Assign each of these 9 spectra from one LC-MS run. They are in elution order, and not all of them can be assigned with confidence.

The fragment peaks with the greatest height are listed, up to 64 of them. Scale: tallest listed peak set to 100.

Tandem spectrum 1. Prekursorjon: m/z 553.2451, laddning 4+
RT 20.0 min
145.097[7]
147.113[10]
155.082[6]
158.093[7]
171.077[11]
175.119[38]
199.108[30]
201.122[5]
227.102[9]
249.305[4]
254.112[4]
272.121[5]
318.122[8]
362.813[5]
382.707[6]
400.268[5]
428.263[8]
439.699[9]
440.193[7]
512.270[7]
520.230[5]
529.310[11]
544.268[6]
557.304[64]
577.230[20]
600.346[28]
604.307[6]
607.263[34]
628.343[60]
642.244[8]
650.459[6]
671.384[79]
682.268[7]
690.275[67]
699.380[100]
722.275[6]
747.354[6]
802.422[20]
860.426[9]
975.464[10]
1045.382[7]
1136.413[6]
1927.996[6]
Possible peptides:
* RGTIEAAMPEC[Carbamidomethyl]DRDSGQC[Carbamidomethyl]R picked at isotope +1 (99%)
PTMs: carbamidomethylation on C11 and carbamidomethylation on C18
Calculated mass: 2207.9470 Da
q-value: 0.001
Residues whose order the peaks leave open: R1-T3, P9-E10, C11-D12, R13-D14, G16-C18
Labelled peaks:
699.380,b7
671.384,a7
690.275,y11^2+
557.304,b5
628.343,b6
175.119,y1
607.263,y5
199.108,int PE-CO
600.346,a6
577.230,y9^2+
529.310,a5
439.699,y7^2+
227.102,int PE
428.263,b4
318.122,y2-NH3
158.093,b3^2+
1136.413,y9-NH3
520.230,y4
400.268,a4

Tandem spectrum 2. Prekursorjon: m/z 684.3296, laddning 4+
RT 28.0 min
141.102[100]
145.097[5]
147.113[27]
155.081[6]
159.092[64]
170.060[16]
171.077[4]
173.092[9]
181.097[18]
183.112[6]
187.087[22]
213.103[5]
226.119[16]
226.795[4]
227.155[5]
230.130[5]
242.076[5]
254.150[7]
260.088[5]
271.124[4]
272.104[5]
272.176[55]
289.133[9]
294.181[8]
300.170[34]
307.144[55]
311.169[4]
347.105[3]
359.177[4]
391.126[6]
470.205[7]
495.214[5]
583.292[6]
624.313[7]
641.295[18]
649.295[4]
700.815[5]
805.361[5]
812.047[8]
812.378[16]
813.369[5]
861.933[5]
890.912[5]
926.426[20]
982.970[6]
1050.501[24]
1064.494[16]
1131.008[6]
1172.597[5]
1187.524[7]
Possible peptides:
* IWATATC[Carbamidomethyl]GERGPGEGRPQPELYC[Carbamidomethyl]K picked at isotope +1 (90%)
PTMs: carbamidomethylation on C7 and carbamidomethylation on C23
Calculated mass: 2732.2799 Da
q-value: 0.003
Residues whose order the peaks leave open: I1-W2, A3-E14, G15-E20
Labelled peaks:
159.092,imm(W)
272.176,a2
307.144,y2
300.170,b2
147.113,y1
812.378,y22^3+ isotope
289.133,y2-H2O
812.047,y22^3+
470.205,y3
624.313,y10^2+
583.292,y4
1172.597,y9-H2O
347.105,int C[Carbamidomethyl]GE

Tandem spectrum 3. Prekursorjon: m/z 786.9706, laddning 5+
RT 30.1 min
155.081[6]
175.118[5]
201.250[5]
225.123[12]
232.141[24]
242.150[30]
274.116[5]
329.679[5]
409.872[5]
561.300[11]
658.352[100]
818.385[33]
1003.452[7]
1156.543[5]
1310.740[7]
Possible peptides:
* LQQEATEHATESEERFRGLEEGQAQAGQC[Carbamidomethyl]PSLEGR picked at isotope +2 (60%)
* none of these (40%)
Labelled peaks:
658.352,y6
818.385,y7
242.150,b2
232.141,y2
225.123,b2-NH3
561.300,y5
1003.452,y9
175.118,y1
329.679,y6^2+

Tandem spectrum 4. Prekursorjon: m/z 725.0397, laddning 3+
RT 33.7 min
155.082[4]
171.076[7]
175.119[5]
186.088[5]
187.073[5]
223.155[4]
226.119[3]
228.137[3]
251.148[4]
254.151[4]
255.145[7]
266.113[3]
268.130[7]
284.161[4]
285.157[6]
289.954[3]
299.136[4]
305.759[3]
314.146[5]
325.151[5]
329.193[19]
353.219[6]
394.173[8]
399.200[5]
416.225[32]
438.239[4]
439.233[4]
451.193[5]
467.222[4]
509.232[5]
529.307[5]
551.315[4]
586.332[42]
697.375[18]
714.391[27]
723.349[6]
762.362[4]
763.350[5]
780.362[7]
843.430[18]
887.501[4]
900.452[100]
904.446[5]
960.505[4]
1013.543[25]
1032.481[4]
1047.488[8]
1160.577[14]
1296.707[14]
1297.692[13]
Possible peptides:
* GAQGPAGP[Oxidation]AGPP[Oxidation]GLIGEQGISGPR (40%)
* GAQGP[Oxidation]AGPAGPP[Oxidation]GLIGEQGISGPR (30%)
* none of these (30%)
Positional isomers that this scan does not fully resolve.
Labelled peaks for the leading candidate:
900.452,y9
586.332,y6
416.225,y4
714.391,y7
1013.543,y10
329.193,y3
843.430,y8
697.375,y14^2+
1160.577,b14
1296.707,y13
1047.488,b13
394.173,b5-NH3
780.362,b10
255.145,y2-NH3
171.076,int GP[Oxidation]
268.130,int GPP[Oxidation]
285.157,y6-NH3^2+
723.349,b9
763.350,b10-NH3
529.307,y5
314.146,b4
187.073,int GE
325.151,int GPP[Oxidation]G
186.088,int QG
509.232,int P[Oxidation]AGPP[Oxidation]G
175.119,y1
399.200,y4-NH3
467.222,int PAGP[Oxidation]AG
762.362,b10-H2O
155.082,int GP
284.161,int P[Oxidation]GL
299.136,int GP[Oxidation]AG
226.119,int GPA

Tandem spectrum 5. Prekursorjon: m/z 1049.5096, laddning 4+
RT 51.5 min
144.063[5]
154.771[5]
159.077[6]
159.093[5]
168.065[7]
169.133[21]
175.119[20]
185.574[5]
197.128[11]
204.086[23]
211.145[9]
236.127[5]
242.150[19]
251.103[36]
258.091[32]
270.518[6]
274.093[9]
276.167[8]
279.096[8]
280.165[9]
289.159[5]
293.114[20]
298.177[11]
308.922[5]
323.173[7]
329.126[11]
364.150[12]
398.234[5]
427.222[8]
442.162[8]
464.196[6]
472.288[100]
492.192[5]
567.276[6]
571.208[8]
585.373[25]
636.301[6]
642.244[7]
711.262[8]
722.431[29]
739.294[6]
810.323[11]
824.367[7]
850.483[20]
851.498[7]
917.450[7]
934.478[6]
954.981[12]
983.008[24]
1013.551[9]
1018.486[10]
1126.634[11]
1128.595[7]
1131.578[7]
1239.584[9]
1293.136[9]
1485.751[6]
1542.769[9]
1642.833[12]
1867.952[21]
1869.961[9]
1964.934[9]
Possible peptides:
* DYYEASVLQLPVTEPC[Carbamidomethyl]AYAGPPQENC[Carbamidomethyl]LLYQHLPVTR picked at isotope +3 (65%)
* DYYEASVLQ[Deamidated]LPVTEPC[Carbamidomethyl]AYAGPPQENC[Carbamidomethyl]LLYQHLPVTR picked at isotope +2 (25%)
The extra dalton could be deamidation or an isotope peak.
Labelled peaks for the leading candidate:
472.288,y4
251.103,a2
258.091,int PC[Carbamidomethyl]
722.431,y6
585.373,y5
983.008,y16^2+
1867.952,y15
169.133,int PV-CO
175.119,y1
293.114,int YE
850.483,y7
242.150,int LQ
364.150,int YEA
1642.833,y13
329.126,int PC[Carbamidomethyl]A
197.128,int PV
810.323,b7-H2O
1126.634,y9
298.177,int PVT
1013.551,y8
280.165,int PVT-H2O
211.145,int LP
442.162,b3
279.096,b2
711.262,b6-H2O
427.222,int PVTE
571.208,b4
276.167,y2
642.244,b5
323.173,int PPQ
934.478,y15^2+
159.077,int AS
492.192,int PC[Carbamidomethyl]AY

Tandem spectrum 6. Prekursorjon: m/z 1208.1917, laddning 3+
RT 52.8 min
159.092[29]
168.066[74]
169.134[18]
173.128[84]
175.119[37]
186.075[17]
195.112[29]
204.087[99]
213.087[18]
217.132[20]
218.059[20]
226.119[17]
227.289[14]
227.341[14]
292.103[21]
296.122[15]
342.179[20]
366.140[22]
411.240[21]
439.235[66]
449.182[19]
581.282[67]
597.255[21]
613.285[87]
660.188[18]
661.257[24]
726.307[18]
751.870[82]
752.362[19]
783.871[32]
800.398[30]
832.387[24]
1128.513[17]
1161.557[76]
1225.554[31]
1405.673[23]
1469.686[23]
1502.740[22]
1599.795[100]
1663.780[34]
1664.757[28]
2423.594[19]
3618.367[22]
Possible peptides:
* TVSDC[Carbamidomethyl]C[Carbamidomethyl]PDFWDFC[Carbamidomethyl]LGVPPPFPPIQGC[Carbamidomethyl]M[Oxidation]HGGR (25%)
* TVSDC[Carbamidomethyl]C[Carbamidomethyl]PDFWDFC[Carbamidomethyl]LGVPPPFPP[Oxidation]IQGC[Carbamidomethyl]MHGGR (10%)
* none of these (65%)
Positional isomers that this scan does not fully resolve.
Labelled peaks for the leading candidate:
1599.795,y15-CH4SO
613.285,y11^2+
173.128,a2
751.870,y14-CH4SO^2+
1161.557,y11-CH4SO
581.282,y11-CH4SO^2+
439.235,int PPPF
175.119,y1
1663.780,y15
783.871,y14^2+
1225.554,y11
800.398,y15-CH4SO^2+
159.092,imm(W)
832.387,y15^2+
1405.673,y13-CH4SO
1469.686,y13
1502.740,y14-CH4SO
342.179,int PPF
449.182,int DFW
726.307,y7-CH4SO
1128.513,y10

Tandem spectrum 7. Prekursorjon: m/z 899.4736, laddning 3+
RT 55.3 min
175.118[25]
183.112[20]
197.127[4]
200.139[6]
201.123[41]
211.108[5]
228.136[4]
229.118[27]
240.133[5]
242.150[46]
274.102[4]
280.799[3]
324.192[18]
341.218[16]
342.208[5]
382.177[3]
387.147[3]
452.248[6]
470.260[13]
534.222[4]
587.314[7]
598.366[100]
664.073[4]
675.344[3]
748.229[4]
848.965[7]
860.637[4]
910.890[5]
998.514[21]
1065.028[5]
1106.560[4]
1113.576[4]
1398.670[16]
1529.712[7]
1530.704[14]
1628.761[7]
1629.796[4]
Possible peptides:
* EVLQVMPSDSFFFSIVRDPAALAR picked at isotope +1 (90%)
PTMs: none
Calculated mass: 2694.3840 Da
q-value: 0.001
Residues whose order the peaks leave open: E1-V2, L3-Q4, V5-M6, P7-D9, S10-D18, P19-A23
Labelled peaks:
598.366,y6
242.150,int LQ
201.123,a2
229.118,b2
175.118,y1
998.514,y18^2+
324.192,b3-H2O
341.218,int VLQ
470.260,b4
848.965,y15^2+
200.139,int QV-CO
452.248,b4-H2O
240.133,int PAA
211.108,b2-H2O
534.222,int PSDSF
1113.576,y20^2+
228.136,int QV
382.177,int SFF

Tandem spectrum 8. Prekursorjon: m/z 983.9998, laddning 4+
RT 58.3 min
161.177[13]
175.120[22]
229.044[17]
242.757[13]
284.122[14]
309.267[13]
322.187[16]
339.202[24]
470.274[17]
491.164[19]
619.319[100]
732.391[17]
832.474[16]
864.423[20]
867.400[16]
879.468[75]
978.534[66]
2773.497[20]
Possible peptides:
* RSSIMAFAIGNKGADQAELEEIAFDSSLVFIPAEFR picked at isotope +3 (30%)
* RSSIMAFAIGN[Deamidated]KGADQAELEEIAFDSSLVFIPAEFR picked at isotope +2 (25%)
* RSSIMAFAIGNKGADQ[Deamidated]AELEEIAFDSSLVFIPAEFR picked at isotope +2 (5%)
* none of these (40%)
The extra dalton could be deamidation or an isotope peak.
Labelled peaks for the leading candidate:
619.319,y5
879.468,y7
978.534,y8
175.120,y1
864.423,b8
732.391,y6
322.187,y2

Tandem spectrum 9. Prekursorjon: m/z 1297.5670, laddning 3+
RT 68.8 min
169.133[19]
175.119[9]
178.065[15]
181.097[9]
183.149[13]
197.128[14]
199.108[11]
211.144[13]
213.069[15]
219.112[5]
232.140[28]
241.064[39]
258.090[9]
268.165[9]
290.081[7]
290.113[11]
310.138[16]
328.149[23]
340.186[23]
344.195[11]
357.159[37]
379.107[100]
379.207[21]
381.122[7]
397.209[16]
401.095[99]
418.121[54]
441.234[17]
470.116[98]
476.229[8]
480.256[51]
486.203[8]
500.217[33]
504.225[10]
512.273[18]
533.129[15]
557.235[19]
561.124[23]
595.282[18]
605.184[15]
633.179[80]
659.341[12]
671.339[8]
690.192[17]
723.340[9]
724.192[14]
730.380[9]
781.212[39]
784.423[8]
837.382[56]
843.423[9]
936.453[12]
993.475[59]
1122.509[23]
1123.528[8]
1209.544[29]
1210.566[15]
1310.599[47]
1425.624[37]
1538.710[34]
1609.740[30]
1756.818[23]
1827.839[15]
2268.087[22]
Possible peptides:
* C[Pyro-carbamidomethyl]PC[Carbamidomethyl]C[Carbamidomethyl]YGPLEC[Carbamidomethyl]PVFPTELAFALDTSEGVNQDTFGR (75%)
* none of these (25%)
Labelled peaks:
401.095,b3
993.475,y9
837.382,y7
418.121,int PC[Carbamidomethyl]C[Carbamidomethyl]
480.256,y4
1310.599,y12
781.212,b6
241.064,b2
1425.624,y13
357.159,int C[Carbamidomethyl]PV
1538.710,y14
500.217,int PLEC[Carbamidomethyl]
1609.740,y15
1209.544,y11
232.140,y2
561.124,b4
1756.818,y16
340.186,int PLE
1122.509,y10
328.149,int PTE
2268.087,y21
379.207,y3
169.133,int PV-CO
512.273,int PTELA
595.282,y5
441.234,int PTEL
310.138,int PTE-H2O
397.209,int GPLE
213.069,a2
533.129,a4
1827.839,y17
197.128,int PV
724.192,b5
183.149,int PL-CO
211.144,int PL
659.341,int PTELAF
936.453,y8
344.195,int PVF
199.108,int PT
504.225,int C[Carbamidomethyl]PVF
181.097,int PT-H2O
258.090,int PC[Carbamidomethyl]
268.165,int GPL
175.119,y1
723.340,y6
486.203,int EC[Carbamidomethyl]PV
671.339,int PVFPTE
381.122,int C[Carbamidomethyl]YG
290.081,int EC[Carbamidomethyl]
219.112,int AF

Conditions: The sample comes from Homo sapiens. Sample details: clinical group: healthy. The digest was prepared with trypsin. Mass spectrometer Q Exactive, fragmentation HCD.